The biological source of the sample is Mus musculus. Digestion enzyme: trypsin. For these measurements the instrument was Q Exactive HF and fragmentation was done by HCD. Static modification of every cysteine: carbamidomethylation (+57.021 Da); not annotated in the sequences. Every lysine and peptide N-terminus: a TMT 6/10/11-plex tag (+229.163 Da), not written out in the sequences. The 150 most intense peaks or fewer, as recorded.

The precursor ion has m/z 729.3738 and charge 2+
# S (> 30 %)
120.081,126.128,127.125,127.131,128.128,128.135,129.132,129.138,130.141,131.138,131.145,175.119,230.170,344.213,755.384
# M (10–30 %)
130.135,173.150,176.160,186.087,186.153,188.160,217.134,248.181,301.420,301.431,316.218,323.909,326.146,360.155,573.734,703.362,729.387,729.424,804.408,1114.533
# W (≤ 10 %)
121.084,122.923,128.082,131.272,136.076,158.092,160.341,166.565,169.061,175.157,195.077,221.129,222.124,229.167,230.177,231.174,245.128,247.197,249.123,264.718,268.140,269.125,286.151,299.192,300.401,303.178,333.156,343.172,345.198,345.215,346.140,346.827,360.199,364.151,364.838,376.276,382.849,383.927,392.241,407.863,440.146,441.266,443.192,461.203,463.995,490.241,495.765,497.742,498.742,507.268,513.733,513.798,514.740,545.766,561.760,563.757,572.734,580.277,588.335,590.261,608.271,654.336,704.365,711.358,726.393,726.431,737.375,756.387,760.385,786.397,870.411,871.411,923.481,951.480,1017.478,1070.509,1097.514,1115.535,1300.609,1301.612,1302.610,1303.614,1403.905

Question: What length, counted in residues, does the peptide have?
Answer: Its length is 10 residues.

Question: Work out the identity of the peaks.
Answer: 120.081 imm(F), 121.084 imm(F) isotope, 126.128 reporter, 127.125 reporter, 127.131 reporter, 128.128 reporter, 128.135 reporter, 129.132 reporter, 129.138 reporter, 130.135 reporter, 130.141 reporter, 131.138 reporter, 131.145 reporter, 158.092 y1-17, 175.119 y1, 186.087 int(GQ), 217.134 int(PF-28), 221.129 int(TF-28), 230.170 intact tag, 231.174 intact tag isotope, 245.128 int(PF), 249.123 int(TF), 286.151 y2-17, 303.178 y2, 316.218 a1, 333.156 int(FGQ), 343.172 y3-17, 344.213 b1, 345.215 b1 isotope, 346.140 int(FDT-18), 360.155 int(PFD), 360.199 y3, 364.151 int(FDT), 441.266 b2, 461.203 int(PFDT), 490.241 y4-17, 507.268 y4, 588.335 b3, 608.271 int(PFDTF), 654.336 y5, 703.362 b4, 704.365 b4 isotope, 737.375 y6-18, 755.384 y6, 756.387 y6 isotope, 786.397 b5-18, 804.408 b5, 870.411 y7, 871.411 y7 isotope, 923.481 a6, 951.480 b6, 1017.478 y8, 1097.514 y9-17, 1114.533 y9, 1115.535 y9 isotope

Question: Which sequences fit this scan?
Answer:
  NPFDTFFGQR: 99%